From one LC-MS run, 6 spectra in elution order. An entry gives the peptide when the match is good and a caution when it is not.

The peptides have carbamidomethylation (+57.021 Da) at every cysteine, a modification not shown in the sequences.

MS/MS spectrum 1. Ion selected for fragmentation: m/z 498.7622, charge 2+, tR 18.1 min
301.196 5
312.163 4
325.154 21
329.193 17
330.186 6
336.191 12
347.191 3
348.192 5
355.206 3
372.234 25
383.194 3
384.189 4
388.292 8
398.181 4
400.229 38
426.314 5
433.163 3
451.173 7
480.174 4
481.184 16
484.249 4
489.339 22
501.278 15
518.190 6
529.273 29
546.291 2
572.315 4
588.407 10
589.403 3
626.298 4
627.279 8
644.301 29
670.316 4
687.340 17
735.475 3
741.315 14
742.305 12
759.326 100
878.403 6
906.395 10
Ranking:
#1 IPACIAGER[Label:13C(6)15N(4)], 0.45
Labelled peaks: -

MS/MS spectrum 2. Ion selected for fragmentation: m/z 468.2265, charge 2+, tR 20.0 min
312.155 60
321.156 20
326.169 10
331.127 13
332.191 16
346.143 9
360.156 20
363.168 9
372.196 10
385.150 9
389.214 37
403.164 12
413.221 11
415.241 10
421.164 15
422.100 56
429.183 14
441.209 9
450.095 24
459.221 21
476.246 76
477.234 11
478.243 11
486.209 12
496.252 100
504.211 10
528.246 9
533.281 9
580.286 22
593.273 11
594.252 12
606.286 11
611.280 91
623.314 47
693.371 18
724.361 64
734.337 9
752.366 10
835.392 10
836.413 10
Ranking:
#1 SESVGSFGR[Label:13C(6)15N(4)], 0.35
Labelled peaks: [(389.214, "y3+"), (476.246, "y4+"), (533.281, "y5+"), (372.196, "y3-NH3+"), (459.221, "precursor-H2O++")]

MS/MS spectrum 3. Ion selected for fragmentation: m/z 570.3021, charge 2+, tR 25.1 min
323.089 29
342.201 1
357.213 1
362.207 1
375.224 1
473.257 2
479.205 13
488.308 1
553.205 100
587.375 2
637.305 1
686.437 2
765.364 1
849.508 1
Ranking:
#1 MYATIYELK[Label:13C(6)15N(2)], 0.30
Labelled peaks: -

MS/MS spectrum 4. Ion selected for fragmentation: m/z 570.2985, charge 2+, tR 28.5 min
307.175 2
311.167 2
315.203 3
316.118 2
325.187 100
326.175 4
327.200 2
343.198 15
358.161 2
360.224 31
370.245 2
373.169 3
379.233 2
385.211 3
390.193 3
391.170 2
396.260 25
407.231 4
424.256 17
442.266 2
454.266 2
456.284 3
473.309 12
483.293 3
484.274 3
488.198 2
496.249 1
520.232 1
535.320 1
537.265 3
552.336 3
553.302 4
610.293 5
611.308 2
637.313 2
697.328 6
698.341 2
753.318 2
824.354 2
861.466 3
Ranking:
#1 YCLGER[Label:13C(6)15N(4)]R[Label:13C(6)15N(4)]R[Label:13C(6)15N(4)], 0.30
Labelled peaks: [(343.198, "y5-H2O++")]

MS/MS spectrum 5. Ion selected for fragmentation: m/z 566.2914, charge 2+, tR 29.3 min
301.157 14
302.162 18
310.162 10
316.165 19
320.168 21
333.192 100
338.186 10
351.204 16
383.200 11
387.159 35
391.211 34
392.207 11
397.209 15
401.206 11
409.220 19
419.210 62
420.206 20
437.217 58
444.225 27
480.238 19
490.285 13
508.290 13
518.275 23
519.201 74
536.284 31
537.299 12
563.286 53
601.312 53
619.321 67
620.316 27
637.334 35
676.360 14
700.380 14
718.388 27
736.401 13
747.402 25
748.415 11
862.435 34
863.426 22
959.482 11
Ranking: no peptide assigned

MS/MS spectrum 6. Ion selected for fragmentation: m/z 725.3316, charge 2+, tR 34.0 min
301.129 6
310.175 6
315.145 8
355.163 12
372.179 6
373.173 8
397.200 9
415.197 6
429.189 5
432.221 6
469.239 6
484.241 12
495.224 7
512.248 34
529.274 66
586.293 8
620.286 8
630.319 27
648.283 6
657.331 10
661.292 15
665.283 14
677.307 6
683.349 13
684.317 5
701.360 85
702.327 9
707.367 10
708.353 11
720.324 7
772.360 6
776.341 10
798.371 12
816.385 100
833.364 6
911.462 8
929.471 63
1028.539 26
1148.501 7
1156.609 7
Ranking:
#1 ENFPNFLSGCEK[Label:13C(6)15N(2)], 0.50
#2 DGLEFADADAPTAR via the M+1 peak, 0.10
Labelled peaks for the first candidate: [(684.317, "y6-NH3+"), (1148.501, "b10-H2O+")]

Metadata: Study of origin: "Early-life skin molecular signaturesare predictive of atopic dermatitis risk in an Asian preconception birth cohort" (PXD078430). Organism of origin: Homo sapiens. A prospective birth cohort of infants with or without later atopic dermatitis was sampled with skin tape strips at week 1 and months 3, 6 and 18 to find early skin signatures that predict disease onset by 18 months. Antimicrobial peptides and other skin proteins were quantified by targeted LC-MS with heavy isotope-labelled standards. Conditions of this sample: material: skin tape strip (antecubital fossa); time: month 3. The proteins were cleaved with trypsin. Instrument: Orbitrap Eclipse, HCD.